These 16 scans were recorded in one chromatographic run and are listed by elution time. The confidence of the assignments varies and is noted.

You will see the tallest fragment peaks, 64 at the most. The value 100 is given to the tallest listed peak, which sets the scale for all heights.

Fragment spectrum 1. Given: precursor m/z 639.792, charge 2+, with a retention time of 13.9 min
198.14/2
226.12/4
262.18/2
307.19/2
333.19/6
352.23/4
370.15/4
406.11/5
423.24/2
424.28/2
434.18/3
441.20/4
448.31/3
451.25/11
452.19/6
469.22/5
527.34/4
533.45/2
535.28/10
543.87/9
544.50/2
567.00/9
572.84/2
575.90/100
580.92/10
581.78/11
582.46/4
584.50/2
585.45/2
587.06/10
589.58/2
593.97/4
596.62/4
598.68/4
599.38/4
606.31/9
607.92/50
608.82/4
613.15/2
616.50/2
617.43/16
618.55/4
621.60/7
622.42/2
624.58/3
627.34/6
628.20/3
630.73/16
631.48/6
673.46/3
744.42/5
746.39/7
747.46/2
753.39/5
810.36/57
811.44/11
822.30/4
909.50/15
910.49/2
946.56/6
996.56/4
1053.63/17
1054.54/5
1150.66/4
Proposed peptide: (cam)-APGSVGM(ox)ASDASR (likely)
Neutral mass: 1277.569 Da
Peak identities:
a2: 198.14
b2: 226.12
y2: 262.18
y3: 333.19
b4-H2O: 352.23
b4: 370.15
a5: 441.20
y4: 448.31
b5-H2O: 451.25
b5: 469.22
y11++: 527.34
y5: 535.28
y12-H2O++: 567.00
y12++: 575.90
y6: 606.31
parent-H2O++: 630.73
b7: 673.46
b8: 744.42
y7: 753.39
y8: 810.36
y8 13C: 811.44
y9: 909.50
y9 13C: 910.49
b10: 946.56
y10: 996.56
y11: 1053.63
y11 13C: 1054.54
y12: 1150.66

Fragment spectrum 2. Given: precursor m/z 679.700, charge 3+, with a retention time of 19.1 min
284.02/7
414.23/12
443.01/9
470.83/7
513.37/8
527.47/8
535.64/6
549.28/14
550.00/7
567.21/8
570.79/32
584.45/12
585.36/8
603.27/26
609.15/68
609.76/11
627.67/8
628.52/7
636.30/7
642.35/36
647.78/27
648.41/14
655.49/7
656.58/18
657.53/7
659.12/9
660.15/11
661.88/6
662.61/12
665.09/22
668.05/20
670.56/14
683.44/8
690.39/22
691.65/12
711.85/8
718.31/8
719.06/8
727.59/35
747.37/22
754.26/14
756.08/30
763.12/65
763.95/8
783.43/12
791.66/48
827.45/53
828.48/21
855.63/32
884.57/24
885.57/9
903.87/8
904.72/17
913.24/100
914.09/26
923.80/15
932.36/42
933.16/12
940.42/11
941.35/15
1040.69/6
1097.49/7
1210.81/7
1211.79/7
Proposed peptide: LVDK(cam)AAQSNLIHSNKADR (toss-up) or (cam)-LVDKAAQSNLIHSNKADR (toss-up)
Too few site-determining ions to place the modification firmly.
Neutral mass: 2036.078 Da
Peak identities (top candidate):
y7++: 414.23
y8++: 470.83
b4: 513.37
y9++: 527.47
b10++: 549.28
b5-NH3: 567.21
y15+++: 570.79
b5 or y10++: 584.45
y5: 603.27
y16+++: 609.15
y17+++: 642.35
b6: 655.49
y6: 690.39
y13++: 727.59
y14++: 763.12
b7: 783.43
y7: 827.45
y7 13C: 828.48
y15++: 855.63
y16++: 913.24
b17++: 932.36
y8: 940.42
b10: 1097.49
b11: 1210.81
b11 13C: 1211.79

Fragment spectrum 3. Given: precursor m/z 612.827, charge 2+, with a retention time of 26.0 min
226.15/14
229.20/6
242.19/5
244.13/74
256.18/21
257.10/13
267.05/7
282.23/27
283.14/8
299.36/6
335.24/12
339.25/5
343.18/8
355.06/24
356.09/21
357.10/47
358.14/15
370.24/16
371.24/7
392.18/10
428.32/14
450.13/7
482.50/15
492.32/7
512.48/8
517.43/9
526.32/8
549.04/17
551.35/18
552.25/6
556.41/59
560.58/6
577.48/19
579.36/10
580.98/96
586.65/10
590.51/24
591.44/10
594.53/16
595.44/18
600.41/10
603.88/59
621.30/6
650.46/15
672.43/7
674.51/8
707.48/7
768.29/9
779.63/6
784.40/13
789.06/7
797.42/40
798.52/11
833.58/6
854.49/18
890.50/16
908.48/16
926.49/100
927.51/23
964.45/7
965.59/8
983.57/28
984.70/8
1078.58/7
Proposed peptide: LK(cam)EFVTDTSK (toss-up) or (cam)-LKEFVTDTSK (long shot)
Too few site-determining ions to place the modification firmly.
Neutral mass: 1223.639 Da
Peak identities (top candidate):
b2-NH3: 282.23
b2: 299.36
y3: 335.24
b3: 428.32
y4: 450.13
y5: 551.35
y5 13C: 552.25
y9++: 556.41
parent-H2O++: 603.88
y6: 650.46
b5: 674.51
y7: 797.42
y7 13C: 798.52
b7: 890.50
y8-H2O: 908.48
y8: 926.49
y8 13C: 927.51
b9: 1078.58

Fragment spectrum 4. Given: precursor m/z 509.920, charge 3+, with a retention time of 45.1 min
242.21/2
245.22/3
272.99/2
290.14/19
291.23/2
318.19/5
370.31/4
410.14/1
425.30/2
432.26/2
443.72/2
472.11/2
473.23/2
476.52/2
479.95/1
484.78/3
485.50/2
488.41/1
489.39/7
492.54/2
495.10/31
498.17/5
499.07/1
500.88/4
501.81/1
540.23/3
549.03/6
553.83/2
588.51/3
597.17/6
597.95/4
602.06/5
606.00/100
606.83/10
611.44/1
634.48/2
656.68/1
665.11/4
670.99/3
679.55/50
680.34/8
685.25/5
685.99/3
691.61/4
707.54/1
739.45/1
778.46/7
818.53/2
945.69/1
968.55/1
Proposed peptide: unknown
Neutral mass: 1526.738 Da

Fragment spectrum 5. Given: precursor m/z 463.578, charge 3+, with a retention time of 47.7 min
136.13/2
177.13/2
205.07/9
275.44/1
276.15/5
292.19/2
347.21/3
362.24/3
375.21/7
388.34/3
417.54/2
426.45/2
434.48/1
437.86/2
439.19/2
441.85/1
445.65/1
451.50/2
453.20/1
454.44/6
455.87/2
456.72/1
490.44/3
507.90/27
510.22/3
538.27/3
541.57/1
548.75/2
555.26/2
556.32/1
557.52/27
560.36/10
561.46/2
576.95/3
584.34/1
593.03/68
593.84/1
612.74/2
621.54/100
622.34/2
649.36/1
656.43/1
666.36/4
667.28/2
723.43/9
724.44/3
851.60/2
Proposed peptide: none found
Neutral mass: 1387.712 Da

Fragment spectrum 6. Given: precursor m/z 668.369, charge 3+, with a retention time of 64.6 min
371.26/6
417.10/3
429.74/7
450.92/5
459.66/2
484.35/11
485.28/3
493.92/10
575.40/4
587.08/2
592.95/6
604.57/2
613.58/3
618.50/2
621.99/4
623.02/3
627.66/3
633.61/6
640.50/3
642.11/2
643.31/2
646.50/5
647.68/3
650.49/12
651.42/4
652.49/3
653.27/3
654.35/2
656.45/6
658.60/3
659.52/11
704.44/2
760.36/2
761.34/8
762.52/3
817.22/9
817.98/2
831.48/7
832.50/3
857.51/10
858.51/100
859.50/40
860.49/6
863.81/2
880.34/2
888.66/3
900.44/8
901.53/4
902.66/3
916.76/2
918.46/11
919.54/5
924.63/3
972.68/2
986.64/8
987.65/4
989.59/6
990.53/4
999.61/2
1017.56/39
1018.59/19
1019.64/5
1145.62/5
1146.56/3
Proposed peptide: RVDIPSYSVKPGQ(deam)TISVR (near certain)
Theoretical neutral mass: 2002.0847 Da
Neutral mass: 2002.085 Da
Order not fixed by the main ion series: R1-D3, P5-Y7, T14-R18
Peak identities:
b3: 371.26
b4: 484.35
b4 13C: 485.28
y9++: 493.92
y5: 575.40
b11++: 621.99
b12++ or b6-H2O: 650.49
y12-H2O++: 659.52
y6: 704.44
y7: 761.34
y7 13C: 762.52
y15++: 817.22
b7: 831.48
b7 13C: 832.50
y8: 858.51
y8 13C: 859.50
b8-H2O: 900.44
b8: 918.46
b8 13C: 919.54
y9: 986.64
y9 13C: 987.65
b9: 1017.56
b9 13C: 1018.59
b10: 1145.62
b10 13C: 1146.56

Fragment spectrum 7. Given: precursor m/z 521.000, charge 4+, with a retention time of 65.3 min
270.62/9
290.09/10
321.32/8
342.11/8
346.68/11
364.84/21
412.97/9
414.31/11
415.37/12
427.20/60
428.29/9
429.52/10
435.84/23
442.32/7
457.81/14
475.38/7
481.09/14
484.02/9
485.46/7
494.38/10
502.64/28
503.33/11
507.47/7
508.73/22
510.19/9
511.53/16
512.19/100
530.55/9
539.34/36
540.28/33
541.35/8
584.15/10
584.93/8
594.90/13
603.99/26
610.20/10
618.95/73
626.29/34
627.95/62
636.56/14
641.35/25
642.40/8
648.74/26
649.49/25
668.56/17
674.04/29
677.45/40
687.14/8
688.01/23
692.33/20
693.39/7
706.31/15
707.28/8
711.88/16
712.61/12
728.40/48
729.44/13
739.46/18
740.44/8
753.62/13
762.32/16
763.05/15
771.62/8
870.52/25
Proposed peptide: unidentified
Neutral mass: 2079.971 Da

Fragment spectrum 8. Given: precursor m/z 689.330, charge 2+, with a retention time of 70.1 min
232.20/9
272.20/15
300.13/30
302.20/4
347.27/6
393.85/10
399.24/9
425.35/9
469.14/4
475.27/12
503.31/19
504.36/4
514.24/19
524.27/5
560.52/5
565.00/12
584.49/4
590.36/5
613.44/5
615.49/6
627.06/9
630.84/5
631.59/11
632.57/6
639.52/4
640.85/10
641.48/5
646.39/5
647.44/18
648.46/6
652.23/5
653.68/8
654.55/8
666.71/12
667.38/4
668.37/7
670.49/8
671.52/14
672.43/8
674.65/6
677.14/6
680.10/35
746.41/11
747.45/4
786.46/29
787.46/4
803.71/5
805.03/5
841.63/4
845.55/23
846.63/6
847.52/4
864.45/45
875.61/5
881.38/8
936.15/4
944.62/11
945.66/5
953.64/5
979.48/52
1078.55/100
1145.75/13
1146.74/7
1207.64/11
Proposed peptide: (cam)-IEVDPQDVYDK (toss-up) or IE(cam)VDPQDVYDK (long shot)
Too few site-determining ions to place the modification firmly.
Neutral mass: 1376.645 Da
Peak identities (top candidate):
a2: 272.20
b2: 300.13
b3: 399.24
y3: 425.35
b4: 514.24
y4: 524.27
parent-H2O++: 680.10
y7: 864.45
b8: 953.64
y8: 979.48
y9: 1078.55
y10: 1207.64

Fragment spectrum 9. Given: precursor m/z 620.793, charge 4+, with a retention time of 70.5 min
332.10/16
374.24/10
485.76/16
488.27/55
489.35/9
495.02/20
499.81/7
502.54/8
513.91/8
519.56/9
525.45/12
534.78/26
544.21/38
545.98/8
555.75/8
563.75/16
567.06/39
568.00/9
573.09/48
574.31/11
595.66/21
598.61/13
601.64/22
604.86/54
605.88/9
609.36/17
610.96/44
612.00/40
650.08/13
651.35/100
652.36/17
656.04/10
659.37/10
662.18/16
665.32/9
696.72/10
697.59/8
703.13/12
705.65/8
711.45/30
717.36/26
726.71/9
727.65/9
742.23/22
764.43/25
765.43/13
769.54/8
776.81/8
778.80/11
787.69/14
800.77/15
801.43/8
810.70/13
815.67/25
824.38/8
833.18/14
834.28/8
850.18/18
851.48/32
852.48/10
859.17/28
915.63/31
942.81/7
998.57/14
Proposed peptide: M(ox)SD(-h2o)QHNLKEQLC(cam)FSLYNAQR (toss-up) or M(ox)S(-h2o)DQHNLKEQLC(cam)FSLYNAQR (long shot) or M(ox)SDQHNLKE(-h2o)QLC(cam)FSLYNAQR (long shot)
Too few site-determining ions to place the modification firmly.
Neutral mass: 2479.143 Da
Peak identities (top candidate):
b3: 332.10
y3: 374.24
y4: 488.27
y4 13C: 489.35
y8++: 499.81
b13+++: 544.21
b14+++: 573.09
b15+++: 610.96
y5: 651.35
y5 13C: 652.36
y6: 764.43
y6 13C: 765.43
b19+++: 769.54
b13++: 815.67
b7: 824.38
y7: 851.48
y7 13C: 852.48
b14++: 859.17
b15++: 915.63
y15++: 942.81
y8: 998.57

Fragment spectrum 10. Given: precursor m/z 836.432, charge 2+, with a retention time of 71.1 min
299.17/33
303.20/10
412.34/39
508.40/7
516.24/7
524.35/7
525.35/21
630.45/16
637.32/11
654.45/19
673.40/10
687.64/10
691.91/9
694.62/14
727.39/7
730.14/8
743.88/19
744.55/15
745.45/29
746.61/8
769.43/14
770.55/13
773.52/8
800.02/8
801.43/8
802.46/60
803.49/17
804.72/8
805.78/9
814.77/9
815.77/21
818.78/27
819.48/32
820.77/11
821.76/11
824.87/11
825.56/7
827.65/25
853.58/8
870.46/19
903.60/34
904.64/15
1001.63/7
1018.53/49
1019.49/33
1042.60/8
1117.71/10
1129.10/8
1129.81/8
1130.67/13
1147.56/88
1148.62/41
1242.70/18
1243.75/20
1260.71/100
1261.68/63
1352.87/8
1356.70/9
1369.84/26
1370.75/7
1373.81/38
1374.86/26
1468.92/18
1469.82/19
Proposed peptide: unknown
Neutral mass: 1670.849 Da

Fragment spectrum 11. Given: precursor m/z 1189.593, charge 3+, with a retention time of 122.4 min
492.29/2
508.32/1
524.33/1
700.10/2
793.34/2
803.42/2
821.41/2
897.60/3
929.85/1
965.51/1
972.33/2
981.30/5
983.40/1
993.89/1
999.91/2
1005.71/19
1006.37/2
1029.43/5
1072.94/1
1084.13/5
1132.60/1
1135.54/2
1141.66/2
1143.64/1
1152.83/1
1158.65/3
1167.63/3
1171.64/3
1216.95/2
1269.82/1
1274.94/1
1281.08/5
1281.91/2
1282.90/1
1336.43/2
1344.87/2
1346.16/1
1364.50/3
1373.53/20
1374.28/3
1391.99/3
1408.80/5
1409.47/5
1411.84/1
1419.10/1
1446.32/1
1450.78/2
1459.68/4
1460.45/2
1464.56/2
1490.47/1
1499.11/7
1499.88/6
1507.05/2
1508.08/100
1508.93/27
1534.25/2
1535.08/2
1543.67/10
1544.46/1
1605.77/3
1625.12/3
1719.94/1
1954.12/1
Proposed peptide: LGFYAPTAGQEASQLSSQYALEKEDYILPGYR with an M+1 precursor (toss-up) or LGFYAPTAGQEASQ(deam)LSSQYALEKEDYILPGYR (long shot) or LGFYAPTAGQEASQLSSQ(deam)YALEKEDYILPGYR (long shot)
The 1 Da shift has two readings: isotope or deamidation.
Neutral mass: 3565.757 Da (M+1 peak)
Peak identities (top candidate):
y4: 492.29
y27+++: 1005.71
y28+++: 1029.43
y20-H2O++: 1171.64
y22++: 1281.08
y23++: 1344.87
y24++: 1373.53
y25++: 1408.80
y26++: 1459.68
y27++: 1508.08
y28++: 1543.67
b30-H2O++: 1605.77
y29++: 1625.12

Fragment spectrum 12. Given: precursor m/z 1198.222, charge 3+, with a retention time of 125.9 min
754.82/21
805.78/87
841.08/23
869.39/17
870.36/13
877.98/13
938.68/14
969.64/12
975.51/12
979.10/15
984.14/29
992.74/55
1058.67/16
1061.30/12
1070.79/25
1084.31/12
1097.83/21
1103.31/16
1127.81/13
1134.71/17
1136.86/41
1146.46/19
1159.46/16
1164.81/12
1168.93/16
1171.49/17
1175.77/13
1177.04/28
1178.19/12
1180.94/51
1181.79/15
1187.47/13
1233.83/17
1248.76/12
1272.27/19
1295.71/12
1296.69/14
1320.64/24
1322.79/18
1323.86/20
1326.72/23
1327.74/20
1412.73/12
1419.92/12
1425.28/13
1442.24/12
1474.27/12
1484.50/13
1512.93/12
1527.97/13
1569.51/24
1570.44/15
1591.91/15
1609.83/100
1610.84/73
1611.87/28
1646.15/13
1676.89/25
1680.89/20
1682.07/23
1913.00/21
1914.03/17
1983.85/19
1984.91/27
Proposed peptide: IKVN(deam)GGGC(cam)TGLTYGM(ox)GAEEAPGENDEVLEYFGLK (likely)
Neutral mass: 3591.644 Da
Peak identities:
y14++: 805.78
y15++: 841.08
y7: 869.39
b20++: 992.74
b11: 1058.67
y9: 1097.83
b12: 1159.46
b25++: 1248.76
b13: 1322.79
y11: 1326.72
y11 13C: 1327.74
y30++: 1569.51
y14-H2O: 1591.91
y14: 1609.83
y14 13C: 1610.84
y15: 1680.89
y15 13C: 1682.07
b19: 1913.00
b19 13C: 1914.03
b20: 1983.85
b20 13C: 1984.91

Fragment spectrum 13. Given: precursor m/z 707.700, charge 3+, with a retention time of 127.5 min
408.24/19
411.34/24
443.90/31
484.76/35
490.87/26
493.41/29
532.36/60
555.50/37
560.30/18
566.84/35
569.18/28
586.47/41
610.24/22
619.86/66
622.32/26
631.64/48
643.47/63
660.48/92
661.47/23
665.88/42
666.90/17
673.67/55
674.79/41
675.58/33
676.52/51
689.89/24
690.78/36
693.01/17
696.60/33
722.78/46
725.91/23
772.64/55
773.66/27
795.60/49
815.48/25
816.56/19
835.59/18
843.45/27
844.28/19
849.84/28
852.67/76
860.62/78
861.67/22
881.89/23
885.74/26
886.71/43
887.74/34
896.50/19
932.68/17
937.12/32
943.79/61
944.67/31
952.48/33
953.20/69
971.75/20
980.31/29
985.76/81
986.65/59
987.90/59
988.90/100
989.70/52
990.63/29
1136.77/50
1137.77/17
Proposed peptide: unidentified
Neutral mass: 2120.078 Da

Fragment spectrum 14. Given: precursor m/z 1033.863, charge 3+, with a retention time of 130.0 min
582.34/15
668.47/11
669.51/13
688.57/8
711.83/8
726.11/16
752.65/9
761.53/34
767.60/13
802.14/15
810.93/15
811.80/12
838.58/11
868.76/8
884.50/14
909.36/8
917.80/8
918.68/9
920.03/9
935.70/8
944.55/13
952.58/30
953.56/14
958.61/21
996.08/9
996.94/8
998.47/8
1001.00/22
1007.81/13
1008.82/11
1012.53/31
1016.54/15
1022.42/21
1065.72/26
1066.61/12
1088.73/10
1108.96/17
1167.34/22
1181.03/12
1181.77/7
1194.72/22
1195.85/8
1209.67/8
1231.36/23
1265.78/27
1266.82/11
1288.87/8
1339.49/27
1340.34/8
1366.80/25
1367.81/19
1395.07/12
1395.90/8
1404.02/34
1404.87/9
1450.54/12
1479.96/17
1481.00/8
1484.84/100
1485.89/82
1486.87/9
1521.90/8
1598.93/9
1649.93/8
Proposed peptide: (cam)-VHETDTGSPEVQIAVLTAEINAVNEHLR (toss-up) or VH(cam)ETDTGSPEVQIAVLTAEINAVNEHLR (long shot)
Too few site-determining ions to place the modification firmly.
Neutral mass: 3098.567 Da
Peak identities (top candidate):
y5: 668.47
b12++: 669.51
b13++: 726.11
b14-H2O++: 752.65
b14++: 761.53
y6: 767.60
b15-H2O++: 802.14
b15++: 810.93
y7: 838.58
b8: 884.50
b18-H2O++: 944.55
y8: 952.58
y9: 1065.72
y9 13C: 1066.61
y20++: 1108.96
b22++: 1167.34
y22++: 1181.03
a11: 1181.77
y10: 1194.72
y10 13C: 1195.85
b11: 1209.67
y23++: 1231.36
y11: 1265.78
y11 13C: 1266.82
y24++: 1288.87
y25++: 1339.49
y12: 1366.80
y12 13C: 1367.81
y26++: 1404.02
y13: 1479.96
y13 13C: 1481.00
b14: 1521.90
y15: 1649.93

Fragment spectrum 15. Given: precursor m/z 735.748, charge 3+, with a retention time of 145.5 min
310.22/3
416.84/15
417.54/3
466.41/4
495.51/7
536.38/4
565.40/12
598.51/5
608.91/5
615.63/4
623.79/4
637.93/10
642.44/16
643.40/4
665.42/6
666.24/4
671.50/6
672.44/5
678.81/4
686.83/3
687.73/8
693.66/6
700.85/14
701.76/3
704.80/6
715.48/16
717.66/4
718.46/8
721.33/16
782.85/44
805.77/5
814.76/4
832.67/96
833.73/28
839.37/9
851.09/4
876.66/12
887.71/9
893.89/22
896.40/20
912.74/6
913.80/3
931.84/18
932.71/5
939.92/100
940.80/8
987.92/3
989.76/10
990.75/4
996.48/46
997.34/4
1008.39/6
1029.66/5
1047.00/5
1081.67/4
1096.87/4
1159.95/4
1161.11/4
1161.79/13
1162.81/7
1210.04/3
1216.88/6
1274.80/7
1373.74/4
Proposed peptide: (+26)-TSISNIYAIGDIVPGLPLAHK (very likely)
Theoretical neutral mass: 2204.2205 Da
Neutral mass: 2204.222 Da
Order not fixed by the main ion series: T1-S2, P14-L16, P17-K21
Peak identities:
y8++: 416.84
y9++: 466.41
y5: 565.40
b12++: 637.93
b6: 642.44
b6 13C: 643.40
y14++: 700.85
y7-H2O: 717.66
y15++: 782.85
b7: 805.77
y8: 832.67
y8 13C: 833.73
y16++: 839.37
b8: 876.66
y17++: 896.40
y9: 931.84
y9 13C: 932.71
y18++: 939.92
b9: 989.76
b9 13C: 990.75
y19++: 996.48
y11: 1159.95
b11: 1161.79
b11 13C: 1162.81
y12: 1216.88
b12: 1274.80

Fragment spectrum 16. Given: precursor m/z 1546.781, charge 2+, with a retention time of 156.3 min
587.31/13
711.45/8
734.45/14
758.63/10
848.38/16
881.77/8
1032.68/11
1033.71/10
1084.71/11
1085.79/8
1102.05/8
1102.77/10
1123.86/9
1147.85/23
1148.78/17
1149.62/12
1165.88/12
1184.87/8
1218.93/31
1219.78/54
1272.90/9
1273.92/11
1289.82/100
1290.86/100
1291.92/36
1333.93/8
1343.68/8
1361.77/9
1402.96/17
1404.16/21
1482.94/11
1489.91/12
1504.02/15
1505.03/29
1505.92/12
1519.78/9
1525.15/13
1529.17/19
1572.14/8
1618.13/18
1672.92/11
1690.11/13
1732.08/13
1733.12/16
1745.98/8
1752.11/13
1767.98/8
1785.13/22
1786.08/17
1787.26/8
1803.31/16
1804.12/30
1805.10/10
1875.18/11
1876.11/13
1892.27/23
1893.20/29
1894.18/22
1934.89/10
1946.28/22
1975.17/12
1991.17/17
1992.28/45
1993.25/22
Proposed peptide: GYAVGGGN(deam)VLNVVC(cam)DLTIAADNAIFGQTGPK (toss-up) or GYAVGGGNVLN(deam)VVC(cam)DLTIAADNAIFGQTGPK (long shot)
Too few site-determining ions to place the modification firmly.
Neutral mass: 3091.547 Da
Peak identities (top candidate):
y6: 587.31
y7: 734.45
b9-H2O: 758.63
y10: 1032.68
b12-H2O: 1084.71
b12: 1102.77
y11: 1147.85
y11 13C: 1148.78
b13-NH3: 1184.87
y12: 1218.93
y13-NH3: 1272.90
y13: 1289.82
y13 13C: 1290.86
a14: 1333.93
b14: 1361.77
y14: 1402.96
y15: 1504.02
b16-H2O: 1572.14
b17-H2O: 1672.92
y17: 1732.08
y17 13C: 1733.12
b18: 1804.12
b18 13C: 1805.10
b19: 1875.18
b19 13C: 1876.11
y18: 1892.27
y18 13C: 1893.20
b20: 1946.28
y19: 1991.17

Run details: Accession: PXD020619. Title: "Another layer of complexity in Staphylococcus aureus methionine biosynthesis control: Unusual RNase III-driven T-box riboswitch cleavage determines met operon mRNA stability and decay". Sample: Staphylococcus aureus subsp. aureus str. Newman. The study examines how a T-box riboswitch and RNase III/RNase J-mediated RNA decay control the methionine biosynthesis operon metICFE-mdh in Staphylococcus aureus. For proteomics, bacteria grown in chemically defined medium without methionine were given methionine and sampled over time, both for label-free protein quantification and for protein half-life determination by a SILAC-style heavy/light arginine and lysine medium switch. The sample: strain: Newman; material: cells; medium: chemically defined medium without methionine; treatment: methionine addition after methionine deprivation; dose: 10 mM methionine; time: 60 min after methionine addition; method: Orbitrap Elite, label-free. The peptides result from digestion with trypsin. Method used for fragmentation: CID. MS2 resolution: low (0.5 m/z tolerance).